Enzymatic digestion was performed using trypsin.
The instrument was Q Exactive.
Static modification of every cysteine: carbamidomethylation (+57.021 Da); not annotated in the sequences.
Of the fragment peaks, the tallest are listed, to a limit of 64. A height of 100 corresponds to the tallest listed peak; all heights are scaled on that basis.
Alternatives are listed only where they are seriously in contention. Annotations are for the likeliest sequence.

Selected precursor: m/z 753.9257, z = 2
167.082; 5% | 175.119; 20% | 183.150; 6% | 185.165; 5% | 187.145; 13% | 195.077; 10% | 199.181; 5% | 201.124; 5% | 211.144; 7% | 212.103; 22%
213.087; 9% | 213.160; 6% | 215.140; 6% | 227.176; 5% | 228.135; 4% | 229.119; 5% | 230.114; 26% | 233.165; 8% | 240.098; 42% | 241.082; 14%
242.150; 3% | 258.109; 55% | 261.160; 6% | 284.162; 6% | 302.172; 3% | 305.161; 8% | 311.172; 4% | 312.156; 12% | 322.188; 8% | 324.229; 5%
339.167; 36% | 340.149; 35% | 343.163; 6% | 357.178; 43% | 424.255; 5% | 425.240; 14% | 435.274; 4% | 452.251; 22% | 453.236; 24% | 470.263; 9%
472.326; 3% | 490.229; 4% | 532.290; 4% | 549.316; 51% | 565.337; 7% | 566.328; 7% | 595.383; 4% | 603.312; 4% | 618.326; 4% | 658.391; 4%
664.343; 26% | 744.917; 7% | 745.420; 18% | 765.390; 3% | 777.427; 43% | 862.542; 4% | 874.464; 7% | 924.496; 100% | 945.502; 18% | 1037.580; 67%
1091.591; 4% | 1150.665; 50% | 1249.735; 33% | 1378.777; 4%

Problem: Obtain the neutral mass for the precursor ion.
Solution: The neutral mass is 1505.837 Da, from (m/z − 1.00728) × 2.

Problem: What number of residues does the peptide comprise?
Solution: The peptide is 12 residues long.

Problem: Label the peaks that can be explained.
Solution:
* 175.12 = y(1)
* 322.19 = y(2)
* 435.27 = y(3)
* 549.32 = y(4)
* 664.34 = y(5)
* 777.43 = y(6)
* 924.50 = y(7)
* 1037.58 = y(8)
* 1150.67 = y(9)
* 1249.74 = y(10)
* 1378.78 = y(11)
* 258.11 = b(2)
* 357.18 = b(3)
* 470.26 = b(4)
* 305.16 = y(2)-17
* 532.29 = y(4)-17
* 240.10 = b(2)-18
* 241.08 = b(2)-17
* 339.17 = b(3)-18
* 340.15 = b(3)-17
* 452.25 = b(4)-18
* 453.24 = b(4)-17
* 565.34 = b(5)-18
* 230.11 = a(2)
* 744.92 = prec-18(2+)
* 185.17 = int. VL-28
* 199.18 = int. LL-28
* 201.12 = int. EV-28
* 213.16 = int. VL
* 227.18 = int. LL
* 228.14 = int. NI
* 229.12 = int. EV
* 233.17 = int. LF-28
* 261.16 = int. LF
* 343.16 = int. IDN
* 490.23 = int. FIDN

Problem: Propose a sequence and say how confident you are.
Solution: QEVLLFIDNIFR 99%